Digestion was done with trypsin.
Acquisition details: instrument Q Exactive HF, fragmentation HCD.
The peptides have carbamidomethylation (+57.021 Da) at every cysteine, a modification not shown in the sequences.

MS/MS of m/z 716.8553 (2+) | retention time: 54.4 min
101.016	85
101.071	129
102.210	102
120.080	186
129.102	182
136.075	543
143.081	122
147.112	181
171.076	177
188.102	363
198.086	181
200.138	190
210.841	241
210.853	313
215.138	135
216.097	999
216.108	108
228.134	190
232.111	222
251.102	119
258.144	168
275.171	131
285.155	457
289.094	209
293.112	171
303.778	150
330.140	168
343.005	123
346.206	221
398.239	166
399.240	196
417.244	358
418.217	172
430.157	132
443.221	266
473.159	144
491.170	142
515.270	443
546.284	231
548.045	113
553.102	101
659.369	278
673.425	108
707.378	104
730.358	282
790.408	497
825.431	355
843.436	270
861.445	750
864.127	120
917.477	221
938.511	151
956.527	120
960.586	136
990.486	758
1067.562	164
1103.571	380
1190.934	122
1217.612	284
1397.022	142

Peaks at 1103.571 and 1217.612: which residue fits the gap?
Peak-to-peak difference 114.041; matches asparagine (N), residue mass 114.043.

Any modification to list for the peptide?
None.

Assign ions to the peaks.
m/z 147.112: y1
m/z 275.171: y2
m/z 346.206: y3
m/z 417.244: y4
m/z 546.284: y5
m/z 659.369: y6
m/z 790.408: y7
m/z 861.445: y8
m/z 990.486: y9
m/z 1103.571: y10
m/z 1217.612: y11
m/z 216.097: b2
m/z 330.140: b3
m/z 443.221: b4
m/z 129.102: y1-H2O
m/z 258.144: y2-NH3
m/z 843.436: y8-H2O
m/z 198.086: b2-H2O
m/z 188.102: a2
m/z 143.081: internal AA
m/z 200.138: internal NL-CO
m/z 228.134: internal NL
m/z 101.071: Q immonium

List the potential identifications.
NTNLEAMLEAAQK
ID confidence: 99%